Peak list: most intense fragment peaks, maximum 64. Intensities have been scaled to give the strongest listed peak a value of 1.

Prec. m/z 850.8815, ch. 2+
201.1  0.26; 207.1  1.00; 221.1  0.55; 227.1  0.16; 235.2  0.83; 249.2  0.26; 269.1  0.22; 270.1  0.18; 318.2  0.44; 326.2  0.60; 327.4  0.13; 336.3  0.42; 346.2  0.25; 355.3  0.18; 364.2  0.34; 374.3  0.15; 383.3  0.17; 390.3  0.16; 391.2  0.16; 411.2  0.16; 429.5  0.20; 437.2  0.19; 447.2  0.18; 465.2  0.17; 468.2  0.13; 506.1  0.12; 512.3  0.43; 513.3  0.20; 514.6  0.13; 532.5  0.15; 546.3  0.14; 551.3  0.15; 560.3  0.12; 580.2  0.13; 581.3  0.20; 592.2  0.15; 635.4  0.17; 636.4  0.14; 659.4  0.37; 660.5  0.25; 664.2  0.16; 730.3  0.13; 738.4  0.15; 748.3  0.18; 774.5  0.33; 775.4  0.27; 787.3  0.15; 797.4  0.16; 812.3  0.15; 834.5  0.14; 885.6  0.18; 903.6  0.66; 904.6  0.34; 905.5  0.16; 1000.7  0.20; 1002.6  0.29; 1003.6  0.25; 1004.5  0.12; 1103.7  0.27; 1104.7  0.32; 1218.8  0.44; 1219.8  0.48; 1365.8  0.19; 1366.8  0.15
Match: AYTFDTVEDFWGLH, 99%
Modifications: none
Calculated monoisotopic mass: 1699.7518 Da
Mass error: -2.0 ppm
Explained intensity: 43%
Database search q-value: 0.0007
From protein: Eukaryotic translation initiation factor isoform 4E (EIF(ISO)4E, O04663)
Residues: 53-66
Organism: Arabidopsis thaliana
Measured neutral mass: 1699.748 Da
Stretches of unproven order: A1-Y2, L13-H14
Marked peaks:
  269.1 y2
  326.2 y3
  512.3 y4
  659.4 y5
  774.5 y6
  903.6 y7
  1002.6 y8
  1103.7 y9
  1218.8 y10
  1365.8 y11
  235.2 b2
  336.3 b3
  318.2 b3-H2O
  207.1 a2
  904.6 y7 13C
  1366.8 y11 13C

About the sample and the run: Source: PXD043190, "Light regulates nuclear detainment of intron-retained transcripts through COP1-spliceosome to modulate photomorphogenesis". Sample source (organism): Arabidopsis thaliana. The sample: genotype: DCS4 overexpression (Flag tag); treatment: immunoprecipitation bait DCS4 (Flag tag). Digested with trypsin. Instrument and fragmentation method: Orbitrap Fusion, HCD. Fragment tolerance: 0.5 m/z.